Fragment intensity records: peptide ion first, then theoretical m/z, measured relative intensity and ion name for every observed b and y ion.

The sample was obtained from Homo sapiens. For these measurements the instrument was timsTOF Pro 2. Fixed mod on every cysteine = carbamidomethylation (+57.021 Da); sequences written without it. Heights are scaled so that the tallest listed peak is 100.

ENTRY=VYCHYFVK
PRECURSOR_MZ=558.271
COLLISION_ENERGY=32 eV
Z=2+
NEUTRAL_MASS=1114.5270
Peak	Peak m/z	intensity	assignment
1	263.139	62	b2
2	393.250	35	y3
3	556.313	68	y4
4	560.229	27	b4
5	693.372	92	y5
6	723.292	27	b5
7	853.403	92	y6
8	870.360	100	b6

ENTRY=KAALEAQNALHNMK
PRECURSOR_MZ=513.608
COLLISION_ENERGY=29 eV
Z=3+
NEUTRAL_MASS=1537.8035
Peak	Peak m/z	intensity	assignment
1	271.176	60	b3
2	384.261	57	b4
3	392.196	100	y3
4	449.243	47	b9++
5	513.303	57	b5
6	529.255	19	y4
7	578.282	49	y10++
8	584.340	77	b6
9	642.339	55	y5
10	670.343	21	y12++
11	712.399	58	b7
12	713.376	49	y6
13	826.442	74	b8
14	827.419	53	y7

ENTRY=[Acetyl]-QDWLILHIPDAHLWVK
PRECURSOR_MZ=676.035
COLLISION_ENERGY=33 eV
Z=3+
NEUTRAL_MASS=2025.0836
Peak	Peak m/z	intensity	assignment
1	377.224	90	y6++
2	432.261	58	y3
3	483.264	100	y8++
4	539.806	78	y9++
5	545.345	17	y4
6	608.335	54	y10++
7	664.877	19	y11++
8	721.419	80	y12++
9	753.441	58	y6
10	777.961	39	y13++
11	928.515	80	y15++
12	965.520	88	y8
13	1078.604	46	y9

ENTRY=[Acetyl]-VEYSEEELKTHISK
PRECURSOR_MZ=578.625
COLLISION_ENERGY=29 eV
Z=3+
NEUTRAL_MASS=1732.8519
Peak	Peak m/z	intensity	assignment
1	347.229	36	y3
2	484.288	32	y4
3	542.803	12	y9++
4	585.336	13	y5
5	607.325	72	y10++
6	650.841	61	y11++
7	732.372	100	y12++
8	826.515	51	y7
9	955.557	53	y8
10	1300.674	66	y11

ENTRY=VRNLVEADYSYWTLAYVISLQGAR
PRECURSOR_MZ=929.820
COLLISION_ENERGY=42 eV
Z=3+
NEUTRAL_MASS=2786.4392
Peak	Peak m/z	intensity	assignment
1	246.156	61	y2
2	303.178	47	y3
3	370.220	28	b3
4	431.236	37	y4
5	449.243	58	b8++
6	483.304	13	b4
7	544.320	63	y5
8	582.372	24	b5
9	631.352	53	y6
10	711.415	46	b6
11	744.436	50	y7
12	782.452	52	b7
13	843.505	65	y8
14	972.978	26	b16++
15	1006.568	100	y9
16	1060.542	21	b9
17	1077.605	43	y10
18	1147.574	56	b10
19	1291.737	50	y12
20	1310.638	27	b11
21	1496.717	26	b12